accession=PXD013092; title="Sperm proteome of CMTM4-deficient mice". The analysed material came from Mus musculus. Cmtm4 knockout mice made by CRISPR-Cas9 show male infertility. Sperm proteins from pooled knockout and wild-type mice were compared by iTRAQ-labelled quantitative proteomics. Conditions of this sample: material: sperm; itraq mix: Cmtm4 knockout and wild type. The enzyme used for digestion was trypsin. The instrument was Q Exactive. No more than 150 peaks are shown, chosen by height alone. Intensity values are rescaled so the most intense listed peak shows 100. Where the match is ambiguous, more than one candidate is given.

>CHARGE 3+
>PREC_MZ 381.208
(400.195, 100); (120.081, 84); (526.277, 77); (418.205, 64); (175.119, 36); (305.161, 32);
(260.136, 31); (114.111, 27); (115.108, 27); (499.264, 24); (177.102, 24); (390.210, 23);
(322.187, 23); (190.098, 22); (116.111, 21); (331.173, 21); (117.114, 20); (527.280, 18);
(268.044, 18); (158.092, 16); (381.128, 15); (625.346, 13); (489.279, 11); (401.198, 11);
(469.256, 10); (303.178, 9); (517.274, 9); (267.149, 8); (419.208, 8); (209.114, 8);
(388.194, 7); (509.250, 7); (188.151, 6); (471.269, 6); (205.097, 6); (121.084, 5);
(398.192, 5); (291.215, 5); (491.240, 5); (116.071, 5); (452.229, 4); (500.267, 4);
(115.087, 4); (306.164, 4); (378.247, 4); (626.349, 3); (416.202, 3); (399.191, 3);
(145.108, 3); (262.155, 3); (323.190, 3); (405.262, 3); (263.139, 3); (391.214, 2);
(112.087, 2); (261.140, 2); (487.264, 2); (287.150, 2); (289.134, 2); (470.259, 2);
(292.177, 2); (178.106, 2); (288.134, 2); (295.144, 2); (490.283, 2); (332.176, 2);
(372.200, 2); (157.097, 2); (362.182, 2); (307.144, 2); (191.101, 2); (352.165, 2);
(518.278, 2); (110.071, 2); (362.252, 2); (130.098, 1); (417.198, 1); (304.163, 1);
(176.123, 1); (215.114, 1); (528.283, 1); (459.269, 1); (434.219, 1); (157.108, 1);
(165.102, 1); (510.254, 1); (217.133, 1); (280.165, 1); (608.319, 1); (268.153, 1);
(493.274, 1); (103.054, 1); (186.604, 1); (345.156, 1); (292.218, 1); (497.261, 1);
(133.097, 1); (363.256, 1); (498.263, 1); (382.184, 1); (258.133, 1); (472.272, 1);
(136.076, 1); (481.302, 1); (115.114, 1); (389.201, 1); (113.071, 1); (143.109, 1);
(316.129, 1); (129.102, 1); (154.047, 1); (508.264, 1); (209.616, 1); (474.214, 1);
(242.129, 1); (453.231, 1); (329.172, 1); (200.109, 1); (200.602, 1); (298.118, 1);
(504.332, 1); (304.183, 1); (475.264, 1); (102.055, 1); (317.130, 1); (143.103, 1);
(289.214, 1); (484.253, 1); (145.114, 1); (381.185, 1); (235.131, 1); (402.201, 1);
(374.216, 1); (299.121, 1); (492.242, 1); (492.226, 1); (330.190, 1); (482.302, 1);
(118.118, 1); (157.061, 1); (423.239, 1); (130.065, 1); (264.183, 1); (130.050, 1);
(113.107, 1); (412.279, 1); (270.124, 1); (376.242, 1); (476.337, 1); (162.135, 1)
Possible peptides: {"(itraq4)-DASVVGFFR": 0.99}
Theoretical neutral mass: 1140.6049 Da
Matched intensity: 81%
Cleavages seen: 8 of 8
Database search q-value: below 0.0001
Stretches of unproven order: none
Labelled peaks:
- Imm-R-17, 112.087
- reporter ion, 114.111
- reporter ion, 115.108
- reporter ion, 115.114
- reporter ion, 116.111
- reporter ion, 117.114
- reporter ion M+1, 118.118
- Imm-F, 120.081
- Imm-F M+1, 121.084
- int. VG-28, 129.102
- whole tag, 145.108
- int. VG, 157.097
- y1-18, 157.108
- y1-17, 158.092
- y1, 175.119
- y1 M+1, 176.123
- int. GF-28, 177.102
- int. GF-28 M+1, 178.106
- int. GF, 205.097
- y3(2+), 235.131
- b1, 260.136
- b1 M+1, 261.140
- int. FF-28, 267.149
- int. FF-28 M+1, 268.153
- int. FF, 295.144
- a2, 303.178
- int. VGF, 304.163
- a2 M+1, 304.183
- y2-17, 305.161
- y2-17 M+1, 306.164
- y2, 322.187
- y2 M+1, 323.190
- b2, 331.173
- b2 M+1, 332.176
- int. GFF, 352.165
- a3, 390.210
- a3 M+1, 391.214
- b3-18, 400.195
- b3-18 M+1, 401.198
- b3-18 M+2, 402.201
- b3, 418.205
- b3 M+1, 419.208
- y3-17, 452.229
- y3-17 M+1, 453.231
- y3, 469.256
- y3 M+1, 470.259
- a4, 489.279
- a4 M+1, 490.283
- b4-18, 499.264
- b4-18 M+1, 500.267
- y4-18, 508.264
- y4-17, 509.250
- y4-17 M+1, 510.254
- b4, 517.274
- b4 M+1, 518.278
- y4, 526.277
- y4 M+1, 527.280
- y4 M+2, 528.283
- y5-17, 608.319
- y5, 625.346
- y5 M+1, 626.349